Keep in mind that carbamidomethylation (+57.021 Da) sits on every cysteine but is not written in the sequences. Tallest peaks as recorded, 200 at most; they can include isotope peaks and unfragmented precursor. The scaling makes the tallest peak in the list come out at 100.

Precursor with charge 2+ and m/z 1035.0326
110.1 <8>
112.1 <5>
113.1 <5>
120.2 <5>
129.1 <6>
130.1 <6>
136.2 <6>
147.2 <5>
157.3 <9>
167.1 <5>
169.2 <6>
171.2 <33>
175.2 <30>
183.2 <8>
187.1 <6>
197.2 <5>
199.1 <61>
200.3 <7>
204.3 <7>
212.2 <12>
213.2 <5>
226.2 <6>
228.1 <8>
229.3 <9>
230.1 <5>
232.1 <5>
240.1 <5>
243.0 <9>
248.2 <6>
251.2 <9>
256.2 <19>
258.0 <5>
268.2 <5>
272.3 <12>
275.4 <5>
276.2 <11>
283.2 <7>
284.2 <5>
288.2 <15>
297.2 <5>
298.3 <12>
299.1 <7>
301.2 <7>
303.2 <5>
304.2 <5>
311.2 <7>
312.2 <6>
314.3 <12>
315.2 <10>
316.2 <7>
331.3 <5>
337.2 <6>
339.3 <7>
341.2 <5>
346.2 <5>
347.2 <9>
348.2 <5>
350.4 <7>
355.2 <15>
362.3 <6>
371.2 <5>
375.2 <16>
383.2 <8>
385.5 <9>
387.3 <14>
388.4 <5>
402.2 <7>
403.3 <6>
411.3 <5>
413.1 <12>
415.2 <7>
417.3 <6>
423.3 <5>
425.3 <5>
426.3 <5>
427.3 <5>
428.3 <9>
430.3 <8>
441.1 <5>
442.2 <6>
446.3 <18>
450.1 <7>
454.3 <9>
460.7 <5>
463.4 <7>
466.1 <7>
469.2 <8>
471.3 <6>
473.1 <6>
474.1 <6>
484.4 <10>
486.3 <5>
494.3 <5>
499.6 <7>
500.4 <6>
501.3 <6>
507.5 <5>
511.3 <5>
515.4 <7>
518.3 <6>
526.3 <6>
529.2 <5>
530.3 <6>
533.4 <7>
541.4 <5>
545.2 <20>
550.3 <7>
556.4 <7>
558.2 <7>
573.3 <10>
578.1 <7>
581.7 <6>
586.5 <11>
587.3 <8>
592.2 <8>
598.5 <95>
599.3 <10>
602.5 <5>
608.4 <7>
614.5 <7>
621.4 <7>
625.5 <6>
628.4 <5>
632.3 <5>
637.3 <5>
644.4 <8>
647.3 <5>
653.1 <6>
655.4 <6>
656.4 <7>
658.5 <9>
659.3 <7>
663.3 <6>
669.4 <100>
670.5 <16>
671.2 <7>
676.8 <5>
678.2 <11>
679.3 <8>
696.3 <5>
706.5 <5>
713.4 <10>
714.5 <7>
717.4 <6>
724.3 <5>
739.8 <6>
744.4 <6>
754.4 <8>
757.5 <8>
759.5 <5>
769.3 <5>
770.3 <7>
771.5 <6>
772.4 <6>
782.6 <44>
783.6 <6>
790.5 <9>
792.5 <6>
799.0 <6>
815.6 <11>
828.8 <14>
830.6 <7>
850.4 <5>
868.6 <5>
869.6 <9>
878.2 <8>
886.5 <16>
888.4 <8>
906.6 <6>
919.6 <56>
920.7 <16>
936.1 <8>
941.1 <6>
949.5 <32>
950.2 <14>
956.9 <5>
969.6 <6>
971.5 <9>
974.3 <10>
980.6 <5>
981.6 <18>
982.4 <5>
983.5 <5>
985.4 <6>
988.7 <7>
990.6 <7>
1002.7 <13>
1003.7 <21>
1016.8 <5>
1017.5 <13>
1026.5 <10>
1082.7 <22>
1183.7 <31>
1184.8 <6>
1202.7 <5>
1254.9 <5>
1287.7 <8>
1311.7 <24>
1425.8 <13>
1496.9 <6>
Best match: VVVDCANGATYHIAPNVLR
Probability correct: 99%
Theoretical neutral mass: 2068.0524 Da | Error: -0.8 ppm | Share of listed intensity explained: 38% | Bonds covered: 16 of 18 | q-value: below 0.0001 | Precursor neutral mass: 2068.051 Da
Fragment ions: Imm-H at 110.1; Imm-Y at 136.2; a2 at 171.2; y1 at 175.2; b2 at 199.1; y2 at 288.2; b3 at 298.3; y3 at 387.3; y3 iso1 at 388.4; b4 at 413.1; y4-NH3 at 484.4; y4 at 501.3; a5 at 545.2; b5 at 573.3; y5 at 598.5; y5 iso1 at 599.3; b6 at 644.4; y6 at 669.4; y6 iso1 at 670.5; y13 2+ at 713.4; y7 at 782.6; y7 iso1 at 783.6; b9 at 886.5; y8 at 919.6; y8 iso1 at 920.7; y17 2+ at 936.1; b10-H2O at 969.6; y9 at 1082.7; y10 at 1183.7; y10 iso1 at 1184.8; b12 at 1287.7; y12 at 1311.7; y13 at 1425.8; y14 at 1496.9

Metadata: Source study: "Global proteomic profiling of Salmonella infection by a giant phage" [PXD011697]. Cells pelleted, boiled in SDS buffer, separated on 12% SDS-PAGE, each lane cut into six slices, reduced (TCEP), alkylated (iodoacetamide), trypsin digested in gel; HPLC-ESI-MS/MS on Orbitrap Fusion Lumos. Sample details: organism: Salmonella enterica serovar Typhimurium; material: cells; medium: M9CA medium with glucose. The protease here was trypsin. Which instrument? Orbitrap Fusion Lumos. Low-resolution MS/MS; allow 0.5 m/z on fragment masses.